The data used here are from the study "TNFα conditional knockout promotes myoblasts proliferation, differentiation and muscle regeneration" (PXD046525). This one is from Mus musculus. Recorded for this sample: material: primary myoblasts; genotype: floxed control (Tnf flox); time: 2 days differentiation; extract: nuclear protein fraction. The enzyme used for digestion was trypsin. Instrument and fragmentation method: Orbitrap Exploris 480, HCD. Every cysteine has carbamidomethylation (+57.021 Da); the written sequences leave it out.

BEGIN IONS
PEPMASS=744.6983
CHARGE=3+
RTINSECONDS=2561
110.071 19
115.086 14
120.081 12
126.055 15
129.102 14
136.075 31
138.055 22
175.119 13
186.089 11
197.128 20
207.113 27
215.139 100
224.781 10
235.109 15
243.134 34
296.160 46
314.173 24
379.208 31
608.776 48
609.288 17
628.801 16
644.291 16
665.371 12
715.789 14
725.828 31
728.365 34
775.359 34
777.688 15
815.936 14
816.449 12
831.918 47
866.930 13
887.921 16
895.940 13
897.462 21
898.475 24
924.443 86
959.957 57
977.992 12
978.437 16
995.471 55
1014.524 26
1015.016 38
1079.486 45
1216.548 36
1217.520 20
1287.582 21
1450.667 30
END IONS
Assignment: ELAAGQLVYAHGGGGTQQDGFR [near certain]
PTMs: none
Chemical formula: C96H146N30O32
Precursor error: +0.5 ppm
Cleavages seen: 11 of 21
From protein: Chondroitin sulfate proteoglycan 4 (Cspg4, Q8VHY0)
Protein positions: 1783-1804
Neutral mass: 2231.073 Da
Peptide ends: one end was not made by the enzyme
Order not shown by the fragments: E1-L2, Q6-L7, G12-D19, G20-F21
Peak labels: a2 = 215.139; y18^2+ = 924.443; y19^2+ = 959.957; y20^2+ = 995.471; y12^2+ = 608.776; b3-18 = 296.160; y11 = 1079.486; y12 = 1216.548; b2 = 243.134; y15^2+ = 775.359; y14^2+ = 725.828; imm(Y) = 136.075; y3 = 379.208; y14 = 1450.667; internal YA-28 = 207.113; b3 = 314.173; y13 = 1287.582; imm(H) = 110.071; y13^2+ = 644.291; internal YA = 235.109; y17^2+ = 895.940; y1 = 175.119; imm(F) = 120.081; b7-18 = 665.371; internal GQ = 186.089